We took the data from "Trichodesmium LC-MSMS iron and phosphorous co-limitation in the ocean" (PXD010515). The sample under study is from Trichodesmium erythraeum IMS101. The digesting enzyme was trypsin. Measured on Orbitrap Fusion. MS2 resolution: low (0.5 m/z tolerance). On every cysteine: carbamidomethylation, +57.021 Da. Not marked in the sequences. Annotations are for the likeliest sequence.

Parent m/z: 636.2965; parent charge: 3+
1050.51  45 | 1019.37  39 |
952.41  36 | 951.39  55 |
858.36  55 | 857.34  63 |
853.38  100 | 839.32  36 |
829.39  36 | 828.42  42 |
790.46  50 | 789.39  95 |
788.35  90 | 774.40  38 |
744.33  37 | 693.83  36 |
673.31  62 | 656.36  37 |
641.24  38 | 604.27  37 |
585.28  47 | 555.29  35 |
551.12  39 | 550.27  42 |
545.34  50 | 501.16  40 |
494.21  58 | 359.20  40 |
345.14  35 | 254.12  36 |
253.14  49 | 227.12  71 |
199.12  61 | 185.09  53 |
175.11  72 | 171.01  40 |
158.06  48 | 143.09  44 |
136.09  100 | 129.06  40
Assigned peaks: Y immonium = 136.09, y1 = 175.11, b2 = 253.14, y3 = 359.20, b4 = 494.21, y4 = 545.34, b5 = 641.24, y5 = 673.31, y6 = 788.35, b7 = 857.34, y7 = 951.39, y7 iso1 = 952.41, y8 = 1050.51
Interpretation: DHIQM[+15.9949]SEVYDQWAIR [99%]
Mass error: -0.1 ppm | Explained intensity: 37% | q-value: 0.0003 | Protein: Phosphoenolpyruvate carboxylase (ppc, Q117S5) | Organism: Trichodesmium erythraeum | Residues the ladder does not order: D1-H2, I3-Q4, S6-E7, A13-I14